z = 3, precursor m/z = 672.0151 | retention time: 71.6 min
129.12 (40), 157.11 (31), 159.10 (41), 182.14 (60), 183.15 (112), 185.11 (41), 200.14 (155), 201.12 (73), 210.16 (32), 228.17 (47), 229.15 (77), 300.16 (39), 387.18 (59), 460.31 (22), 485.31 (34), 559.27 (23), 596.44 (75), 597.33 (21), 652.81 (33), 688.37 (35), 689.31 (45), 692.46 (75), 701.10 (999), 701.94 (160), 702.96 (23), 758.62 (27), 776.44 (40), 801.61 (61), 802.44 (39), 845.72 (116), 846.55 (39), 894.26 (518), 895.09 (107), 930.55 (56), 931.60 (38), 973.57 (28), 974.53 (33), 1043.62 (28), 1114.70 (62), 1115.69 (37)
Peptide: QVPSSDPPRFQFLWGPR 90%
Molecular formula: C94H136N26O24
Monoisotopic mass: 2013.0221 Da
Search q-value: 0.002
Species: Homo sapiens
Neutral mass: 2013.023 Da
Marked peaks:
  157.11 y1-18
  159.10 immonium W
  200.14 a2
  210.16 b2-18
  228.17 b2
  701.10 y11(2+)
  758.62 y12(2+)
  845.72 y14(2+)
  894.26 y15(2+)

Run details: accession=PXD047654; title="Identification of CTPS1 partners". This sample is of Homo sapiens origin. Experimental condition: strain: HEK293T; material: cells; extract: GFP-Trap immunoprecipitate, on-bead tryptic digest. Proteins were digested with trypsin. Fragmentation was carried out by HCD, with Orbitrap Fusion as the instrument. Fragments were measured at unit resolution, so match them within 0.5 m/z.